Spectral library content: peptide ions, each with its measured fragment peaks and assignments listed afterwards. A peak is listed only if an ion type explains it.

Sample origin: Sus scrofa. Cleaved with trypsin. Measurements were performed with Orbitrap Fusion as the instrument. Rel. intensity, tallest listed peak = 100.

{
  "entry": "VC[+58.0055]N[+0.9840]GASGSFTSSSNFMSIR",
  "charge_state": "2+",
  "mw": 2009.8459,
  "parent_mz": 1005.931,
  "mass": [175.1187,233.0951,244.0926,261.0909,288.2025,334.0727,375.2356,405.1077,476.1814,504.1775,506.2761,573.1965,653.3443,717.2499,767.3867,854.4187,864.3166,866.8887,875.8862,941.4498,947.3848,956.3978,965.3654,983.3871,996.9282,1028.4836,1129.5305,1258.5895,1276.6011,1345.6273,1363.6312,1402.6373,1420.6519,1489.6808,1490.6660,1507.6841,1578.7251,1635.7454,1750.7728],
  "relInt": [11.80,17.42,6.00,9.08,5.44,4.38,29.42,11.21,13.92,8.45,19.46,7.14,14.09,6.72,13.37,26.86,3.74,5.09,5.76,48.71,8.42,23.86,7.32,5.34,10.33,85.35,100.00,3.59,68.95,5.39,40.19,4.65,65.87,7.15,5.36,66.50,13.66,4.38,15.01],
  "ion": ["y_1","a_2","int(N[+0.9840]GA)","b_2","y_2","int(C[+58.0055]N[+0.9840]G)","y_3","int(C[+58.0055]N[+0.9840]GA)","a_5","b_5","y_4","b_6-H2O","y_5","b_8-H2O","y_6","y_7","b_9-H2O","y_17-H2O²⁺","y_17²⁺","y_8","y_18-H2O²⁺","y_18²⁺","b_10-H2O","b_10","p-H2O²⁺","y_9","y_10","y_11-H2O","y_11","y_12-H2O","y_12","y_13-H2O","y_13","y_14-H2O","y_14-NH3","y_14","y_15","y_16","y_17"]
}
Est. probability: 95%